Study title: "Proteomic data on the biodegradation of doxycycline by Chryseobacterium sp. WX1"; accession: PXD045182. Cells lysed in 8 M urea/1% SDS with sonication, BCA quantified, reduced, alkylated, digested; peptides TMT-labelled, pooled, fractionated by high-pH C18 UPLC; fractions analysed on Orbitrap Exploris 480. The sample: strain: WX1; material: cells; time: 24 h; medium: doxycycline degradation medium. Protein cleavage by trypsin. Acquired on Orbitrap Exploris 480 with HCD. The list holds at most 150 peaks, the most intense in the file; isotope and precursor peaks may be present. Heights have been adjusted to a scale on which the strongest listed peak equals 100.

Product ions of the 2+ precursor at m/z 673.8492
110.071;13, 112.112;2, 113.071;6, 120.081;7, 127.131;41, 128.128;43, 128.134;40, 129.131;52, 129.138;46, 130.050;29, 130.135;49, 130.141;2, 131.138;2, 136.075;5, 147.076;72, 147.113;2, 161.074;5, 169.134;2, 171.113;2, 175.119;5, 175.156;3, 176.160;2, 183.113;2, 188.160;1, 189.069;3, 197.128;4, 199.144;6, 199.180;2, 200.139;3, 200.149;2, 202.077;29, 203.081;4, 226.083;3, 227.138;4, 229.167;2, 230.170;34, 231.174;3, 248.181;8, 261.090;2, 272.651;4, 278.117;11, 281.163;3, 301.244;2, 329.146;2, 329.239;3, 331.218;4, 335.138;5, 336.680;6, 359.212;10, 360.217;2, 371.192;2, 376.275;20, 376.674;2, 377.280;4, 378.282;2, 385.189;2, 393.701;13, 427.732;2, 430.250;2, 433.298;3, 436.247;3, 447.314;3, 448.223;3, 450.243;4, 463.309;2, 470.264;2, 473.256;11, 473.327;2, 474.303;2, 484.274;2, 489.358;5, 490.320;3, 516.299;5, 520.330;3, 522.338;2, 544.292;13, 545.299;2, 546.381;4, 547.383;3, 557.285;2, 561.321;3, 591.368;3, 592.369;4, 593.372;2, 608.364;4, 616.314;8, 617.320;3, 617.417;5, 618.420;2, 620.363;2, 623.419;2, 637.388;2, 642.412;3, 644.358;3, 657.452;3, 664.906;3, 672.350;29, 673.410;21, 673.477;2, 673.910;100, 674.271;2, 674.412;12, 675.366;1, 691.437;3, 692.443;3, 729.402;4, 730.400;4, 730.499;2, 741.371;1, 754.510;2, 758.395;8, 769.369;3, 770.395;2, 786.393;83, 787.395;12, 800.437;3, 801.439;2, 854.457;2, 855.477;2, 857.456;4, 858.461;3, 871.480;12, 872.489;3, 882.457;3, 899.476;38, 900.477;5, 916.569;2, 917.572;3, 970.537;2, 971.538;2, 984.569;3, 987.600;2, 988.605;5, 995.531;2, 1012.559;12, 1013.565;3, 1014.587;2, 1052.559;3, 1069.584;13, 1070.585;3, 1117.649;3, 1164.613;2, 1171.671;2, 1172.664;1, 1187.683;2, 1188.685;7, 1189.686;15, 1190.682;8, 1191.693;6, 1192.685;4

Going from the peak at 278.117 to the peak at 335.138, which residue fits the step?
For a gap of 57.021, the match is glycine (G), with residue mass 57.021.

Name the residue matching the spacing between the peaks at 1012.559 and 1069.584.
The gap is 57.025, which matches glycine (G), residue mass 57.021.

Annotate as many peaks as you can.
147.076 y1, 278.117 y2, 335.138 y3, 448.223 y4, 359.212 b1, 473.256 b2, 544.292 b3, 786.393 b5, 899.476 b6, 1012.559 b7, 1069.584 b8, 261.090 y2-NH3, 769.369 b5-NH3, 882.457 b6-NH3, 995.531 b7-NH3, 1052.559 b8-NH3, 331.218 a1, 516.299 a3, 758.395 a5, 871.480 a6, 984.569 a7, 161.074 internal-GM-CO, 171.113 internal-IG, 189.069 internal-GM, 230.170 intact tag, 127.131 tag reporter, 128.128 tag reporter, 128.134 tag reporter, 129.131 tag reporter, 129.138 tag reporter, 130.135 tag reporter, 130.141 tag reporter, 131.138 tag reporter, 231.174 intact tag 13C, 360.217 b1 13C, 545.299 b3 13C, 787.395 b5 13C, 872.489 a6 13C, 900.477 b6 13C, 1013.565 b7 13C, 1070.585 b8 13C

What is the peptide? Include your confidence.
(+229.16)-ENAQNIIGMQ
Probability correct: 0.99

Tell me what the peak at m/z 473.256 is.
The signal at m/z 473.256 is annotated b2: the first 2 residues (EN), charge 1+.

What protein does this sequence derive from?
Succinate--CoA ligase [ADP-forming] subunit beta (sucC, A0A1Z3W4L7, Chryseobacterium indologenes), residues 75 to 84; number of other genes with the same peptide: 1.